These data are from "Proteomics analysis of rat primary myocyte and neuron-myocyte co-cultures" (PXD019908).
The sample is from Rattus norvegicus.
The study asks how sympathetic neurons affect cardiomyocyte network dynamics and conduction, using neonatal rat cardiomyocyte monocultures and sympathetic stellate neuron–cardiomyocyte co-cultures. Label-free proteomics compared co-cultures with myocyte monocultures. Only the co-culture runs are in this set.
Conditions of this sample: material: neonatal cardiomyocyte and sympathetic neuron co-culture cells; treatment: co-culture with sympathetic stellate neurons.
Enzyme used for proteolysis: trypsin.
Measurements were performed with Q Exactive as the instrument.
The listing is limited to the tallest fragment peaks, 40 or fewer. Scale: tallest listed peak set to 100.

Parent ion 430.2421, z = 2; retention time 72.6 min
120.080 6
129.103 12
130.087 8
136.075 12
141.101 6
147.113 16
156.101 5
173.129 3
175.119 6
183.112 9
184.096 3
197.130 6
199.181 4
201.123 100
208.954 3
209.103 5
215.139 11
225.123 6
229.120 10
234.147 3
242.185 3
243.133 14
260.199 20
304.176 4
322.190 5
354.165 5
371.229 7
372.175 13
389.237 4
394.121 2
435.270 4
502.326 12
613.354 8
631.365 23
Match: DLELEIK
Assignment confidence: 0.99
Elemental formula: C38H66N8O14
Monoisotopic mass: 858.4698 Da
Error: -0.2 ppm
Explained intensity: 76%
Bond coverage: 5 of 6
Neutral mass: 858.470 Da
Residues the ladder does not order: D1-L2
Fragment assignments: 147.113 y1, 260.199 y2, 389.237 y3, 502.326 y4, 631.365 y5, 229.120 b2, 129.103 y1-H2O, 130.087 y1-NH3, 242.185 y2-H2O, 371.229 y3-H2O, 613.354 y5-H2O, 201.123 a2, 215.139 internal-LE-CO, 225.123 internal-LE-H2O, 243.133 internal-LE, 354.165 internal-ELE-H2O, 372.175 internal-ELE